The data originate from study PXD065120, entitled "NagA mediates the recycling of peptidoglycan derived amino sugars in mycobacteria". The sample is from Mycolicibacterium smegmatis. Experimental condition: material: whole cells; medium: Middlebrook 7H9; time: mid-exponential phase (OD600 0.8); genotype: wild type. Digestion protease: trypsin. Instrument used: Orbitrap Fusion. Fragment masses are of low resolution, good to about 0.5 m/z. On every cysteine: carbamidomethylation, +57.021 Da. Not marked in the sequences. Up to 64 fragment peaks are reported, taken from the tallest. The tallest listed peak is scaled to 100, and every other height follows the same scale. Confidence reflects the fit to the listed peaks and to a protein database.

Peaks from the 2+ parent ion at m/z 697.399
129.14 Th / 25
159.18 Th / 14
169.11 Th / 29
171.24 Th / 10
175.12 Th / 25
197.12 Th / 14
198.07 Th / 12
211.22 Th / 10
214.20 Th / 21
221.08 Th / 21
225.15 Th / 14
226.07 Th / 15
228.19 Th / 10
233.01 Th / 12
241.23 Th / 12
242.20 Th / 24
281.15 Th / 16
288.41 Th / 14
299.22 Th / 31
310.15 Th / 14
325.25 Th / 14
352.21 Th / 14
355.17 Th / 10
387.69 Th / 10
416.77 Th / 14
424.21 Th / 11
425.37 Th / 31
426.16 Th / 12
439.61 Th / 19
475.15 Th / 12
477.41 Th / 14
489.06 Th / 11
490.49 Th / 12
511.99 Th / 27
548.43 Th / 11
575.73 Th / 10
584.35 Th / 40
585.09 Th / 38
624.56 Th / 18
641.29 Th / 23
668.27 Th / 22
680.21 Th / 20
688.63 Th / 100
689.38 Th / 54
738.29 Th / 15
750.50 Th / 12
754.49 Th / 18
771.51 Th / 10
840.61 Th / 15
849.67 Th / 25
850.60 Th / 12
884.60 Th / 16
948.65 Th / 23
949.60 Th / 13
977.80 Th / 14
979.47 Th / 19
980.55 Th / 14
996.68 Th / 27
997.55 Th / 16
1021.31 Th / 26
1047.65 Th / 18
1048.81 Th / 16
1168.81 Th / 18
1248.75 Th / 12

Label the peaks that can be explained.
175.12 y1, 214.20 a2, 225.15 b2-NH3, 242.20 b2, 281.15 b3-H2O, 299.22 b3, 477.41 b5-H2O, 548.43 y9++, 688.63 p-H2O++, 689.38 p-NH3++, 754.49 y6-NH3, 771.51 y6, 996.68 y8, 997.55 y8 13C, 1248.75 y11-NH3

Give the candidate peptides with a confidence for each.
1. QLGVPQPETLRR	99%

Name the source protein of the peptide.
3-oxoacyl-acyl-carrier protein reductase FabG4 (fabG4, I7G1P3), residues 21 to 32.

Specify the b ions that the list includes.
b2 and b3.

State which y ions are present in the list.
y1, y6, y8 and y9.